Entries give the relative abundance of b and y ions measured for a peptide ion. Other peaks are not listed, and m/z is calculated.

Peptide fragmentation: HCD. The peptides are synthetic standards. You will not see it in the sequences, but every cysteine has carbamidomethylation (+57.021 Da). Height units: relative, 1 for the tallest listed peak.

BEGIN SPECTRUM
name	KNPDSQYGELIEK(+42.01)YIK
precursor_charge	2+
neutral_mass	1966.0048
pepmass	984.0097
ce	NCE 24
  862.941|1.000 "y14²⁺"
  919.962|0.650 "y15²⁺"
  1724.874|0.550 "y14"
  1134.641|0.350 "y9"
  1297.704|0.270 "y10"
  1512.794|0.250 "y12"
  455.225|0.240 "b4"
  243.145|0.210 "b2"
  854.415|0.200 "b14²⁺"
  593.366|0.180 "y4"
  772.883|0.170 "b13²⁺"
  722.408|0.160 "y5"
  910.957|0.160 "b15²⁺"
  1245.611|0.160 "b11"
  423.260|0.140 "y3"
  260.197|0.110 "y2"
  948.576|0.100 "y7"
  1544.759|0.100 "b13"
  147.113|0.090 "y1"
  833.379|0.090 "b7"
  835.492|0.090 "y6"
  1374.654|0.090 "b12"
  1132.527|0.070 "b10"
  1425.762|0.070 "y11"
  1707.822|0.070 "b14"
  1019.443|0.060 "b9"
  670.315|0.040 "b6"
  1077.619|0.040 "y8"
  890.400|0.020 "b8"
END SPECTRUM

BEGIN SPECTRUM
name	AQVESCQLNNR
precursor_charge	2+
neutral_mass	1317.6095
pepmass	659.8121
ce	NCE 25
  200.103|1.000 "b2"
  1020.453|0.750 "y8"
  1119.521|0.750 "y9"
  891.410|0.630 "y7"
  299.171|0.290 "b3"
  560.264|0.250 "y9²⁺"
  403.205|0.220 "y3"
  804.378|0.210 "y6"
  428.214|0.140 "b4"
  516.289|0.140 "y4"
  644.347|0.120 "y5"
  289.162|0.070 "y2"
  624.294|0.050 "y10²⁺"
  175.119|0.040 "y1"
  446.209|0.040 "y7²⁺"
  515.246|0.040 "b5"
  916.419|0.040 "b8"
  803.335|0.030 "b7"
  510.730|0.020 "y8²⁺"
  675.277|0.020 "b6"
  1030.462|0.010 "b9"
END SPECTRUM

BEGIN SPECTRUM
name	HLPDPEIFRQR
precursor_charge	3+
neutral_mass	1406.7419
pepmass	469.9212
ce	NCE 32
  473.267|1.000 "y7²⁺"
  579.307|0.330 "y9²⁺"
  251.150|0.220 "b2"
  175.119|0.070 "y1"
  635.849|0.070 "y10²⁺"
  360.219|0.040 "y5²⁺"
  463.230|0.020 "b4"
  606.347|0.020 "y4"
  303.178|0.010 "y2"
  530.780|0.010 "y8²⁺"
END SPECTRUM